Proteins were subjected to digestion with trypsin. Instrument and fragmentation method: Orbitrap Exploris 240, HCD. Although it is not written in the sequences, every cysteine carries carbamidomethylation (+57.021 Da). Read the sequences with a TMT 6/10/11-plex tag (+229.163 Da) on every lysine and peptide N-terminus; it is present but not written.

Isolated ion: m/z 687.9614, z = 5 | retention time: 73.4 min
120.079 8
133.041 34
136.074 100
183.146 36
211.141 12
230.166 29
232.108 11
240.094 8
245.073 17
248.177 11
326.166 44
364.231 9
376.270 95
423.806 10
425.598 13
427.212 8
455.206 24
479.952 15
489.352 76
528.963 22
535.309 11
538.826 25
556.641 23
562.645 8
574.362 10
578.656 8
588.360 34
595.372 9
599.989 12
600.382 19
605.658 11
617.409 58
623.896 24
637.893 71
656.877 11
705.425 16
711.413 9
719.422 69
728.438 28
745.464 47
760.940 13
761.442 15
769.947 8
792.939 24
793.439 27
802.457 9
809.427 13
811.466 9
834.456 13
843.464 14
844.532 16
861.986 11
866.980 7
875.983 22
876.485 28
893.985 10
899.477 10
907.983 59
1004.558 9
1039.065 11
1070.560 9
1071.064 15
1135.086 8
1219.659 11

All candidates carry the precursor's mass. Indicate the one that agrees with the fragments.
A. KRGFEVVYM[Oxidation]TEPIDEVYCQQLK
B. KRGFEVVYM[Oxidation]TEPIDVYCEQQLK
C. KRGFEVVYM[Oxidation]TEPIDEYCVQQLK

KRGFEVVYM[Oxidation]TEPIDEYCVQQLK, choice C.

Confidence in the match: near certain, 99%
Fragment ions:
- Imm-F, 120.079
- Imm-C(cam), 133.041
- Imm-Y, 136.074
- internal PI-CO, 183.146
- internal PI, 211.141
- tag ion, 230.166
- internal DE, 245.073
- internal PID, 326.166
- y1, 376.270
- b7(3+), 425.598
- internal EPID, 455.206
- b8(3+), 479.952
- y2, 489.352
- b9(3+), 528.963
- b5(2+), 538.826
- b10(3+), 562.645
- b6(2+), 588.360
- y3-NH3, 600.382
- b11(3+), 605.658
- y3, 617.409
- b7(2+), 637.893
- b8(2+), 719.422
- y4-NH3, 728.438
- y4, 745.464
- b9(2+), 792.939
- b9(2+) iso1, 793.439
- b10-H2O(2+), 834.456
- b10(2+), 843.464
- y5, 844.532
- b11-NH3(2+), 899.477
- b11(2+), 907.983
- y6, 1004.558
- b14(2+), 1070.560
- b14(2+) iso1, 1071.064
- b15(2+), 1135.086